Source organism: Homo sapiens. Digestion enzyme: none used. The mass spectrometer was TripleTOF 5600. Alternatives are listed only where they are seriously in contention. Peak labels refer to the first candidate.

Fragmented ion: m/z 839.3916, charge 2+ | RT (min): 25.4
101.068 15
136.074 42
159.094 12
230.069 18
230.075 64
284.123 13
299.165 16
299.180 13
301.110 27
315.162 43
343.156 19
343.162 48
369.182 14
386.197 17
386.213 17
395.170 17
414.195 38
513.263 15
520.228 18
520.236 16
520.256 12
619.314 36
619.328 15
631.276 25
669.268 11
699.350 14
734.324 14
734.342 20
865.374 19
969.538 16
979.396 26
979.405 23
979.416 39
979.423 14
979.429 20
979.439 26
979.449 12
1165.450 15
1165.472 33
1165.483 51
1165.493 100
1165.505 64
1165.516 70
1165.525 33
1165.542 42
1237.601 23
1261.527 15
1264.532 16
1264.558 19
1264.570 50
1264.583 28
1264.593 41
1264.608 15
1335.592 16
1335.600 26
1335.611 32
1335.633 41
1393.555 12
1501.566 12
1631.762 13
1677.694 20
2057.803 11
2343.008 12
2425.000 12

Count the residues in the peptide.
A total of 15 residues.

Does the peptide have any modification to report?
No.

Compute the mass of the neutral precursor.
The calculation (m/z − 1.00728) × 2 returns 1676.769 Da.

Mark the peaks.
y9+ 1165.493, b3+ 230.075, b4+ 343.162, a4+ 315.162, y8+ 979.416, b5+ 414.195, y5+ 619.314, y11+ 1335.600, y7+ 865.374, y10+ 1264.558, a5+ 386.197, y4+ 520.236, b6+ 513.263, b7+ 699.350, y6+ 734.324, Imm-W 159.094

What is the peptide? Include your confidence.
DGGIAVWNMDVSREE
Match confidence: confident

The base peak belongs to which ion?
m/z 1165.493: y9+, the last 9 residues (WNMDVSREE), charge 1+.

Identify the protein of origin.
WD repeat and FYVE domain-containing protein 1 (WDFY1, Q8IWB7), residues 263 to 277.